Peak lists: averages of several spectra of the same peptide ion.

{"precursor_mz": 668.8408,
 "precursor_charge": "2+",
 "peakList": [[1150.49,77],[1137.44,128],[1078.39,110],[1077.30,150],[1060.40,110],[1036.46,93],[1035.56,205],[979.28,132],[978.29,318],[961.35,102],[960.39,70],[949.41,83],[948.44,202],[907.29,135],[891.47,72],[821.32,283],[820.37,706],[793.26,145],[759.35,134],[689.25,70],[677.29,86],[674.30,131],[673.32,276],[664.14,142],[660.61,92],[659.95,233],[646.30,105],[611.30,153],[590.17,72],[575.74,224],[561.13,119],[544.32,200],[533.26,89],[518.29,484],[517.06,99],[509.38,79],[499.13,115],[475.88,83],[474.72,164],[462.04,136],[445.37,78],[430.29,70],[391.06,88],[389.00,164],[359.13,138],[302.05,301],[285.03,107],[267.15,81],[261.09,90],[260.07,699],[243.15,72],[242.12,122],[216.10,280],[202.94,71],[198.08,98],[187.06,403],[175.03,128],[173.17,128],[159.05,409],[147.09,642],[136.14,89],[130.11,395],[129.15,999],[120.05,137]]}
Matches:
#1 DADSKFENAVLK, 0.99
Mods: none
Chemical formula: C58H93N15O21
Monoisotopic mass: 1335.6670 Da
Residues whose order the peaks leave open: none
Explained peaks: y1 at 147.09, y2 at 260.07, y3 at 359.13, y4 at 430.29, y5 at 544.32, y6 at 673.32, y7 at 820.37, y8 at 948.44, y8 2+ at 474.72, y9 at 1035.56, y9 2+ at 518.29, y10 at 1150.49, y10 2+ at 575.74, y11 2+ at 611.30, b2 at 187.06, b3 at 302.05, b4 at 389.00, b5 at 517.06, b6 at 664.14, b7 at 793.26, b8 at 907.29, b9 at 978.29, b10 at 1077.30, y1-H2O at 129.15, y2-H2O at 242.12, y9-H2O 2+ at 509.38, b5-H2O at 499.13, b6-H2O at 646.30, b9-H2O at 960.39, b9-NH3 at 961.35, b10-NH3 at 1060.40, a2 at 159.05, parent-H2O 2+ at 659.95, imm. F at 120.05, y6 iso1 at 674.30, y7 iso1 at 821.32, y8 iso1 at 949.41, b9 iso1 at 979.28, y9 iso1 at 1036.46, b10 iso1 at 1078.39

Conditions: The biological source of the sample is Zea mays. The fragmentation method was HCD. The fragment scans are low resolution (about ±0.5 m/z).